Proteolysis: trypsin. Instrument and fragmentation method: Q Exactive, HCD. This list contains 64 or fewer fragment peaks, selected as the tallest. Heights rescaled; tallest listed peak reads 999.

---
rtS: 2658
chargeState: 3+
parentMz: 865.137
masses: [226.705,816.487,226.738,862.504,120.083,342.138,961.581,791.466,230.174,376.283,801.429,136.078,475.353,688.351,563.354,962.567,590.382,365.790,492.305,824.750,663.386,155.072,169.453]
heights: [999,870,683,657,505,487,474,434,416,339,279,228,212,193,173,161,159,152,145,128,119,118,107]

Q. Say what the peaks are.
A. 120.083 is imm. F | 136.078 is imm. Y | 230.174 is tag ion | 342.138 is int PED | 376.283 is y1 | 475.353 is y2 | 492.305 is b2 | 563.354 is b3 | 590.382 is y3 | 791.466 is b5 | 816.487 is y5 | 862.504 is b6 | 961.581 is b7

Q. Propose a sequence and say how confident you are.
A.
  [TMT6plex]-VYALDAVFDNPEDVPEDVK[TMT6plex]	0.99

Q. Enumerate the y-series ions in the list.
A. y1, y2, y3 and y5.

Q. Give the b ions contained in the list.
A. b2, b3, b5, b6 and b7.

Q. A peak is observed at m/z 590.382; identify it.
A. That's y3 at m/z 590.382, in other words the last 3 residues (DVK), charge 1+.

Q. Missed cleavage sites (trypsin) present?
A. Zero missed sites.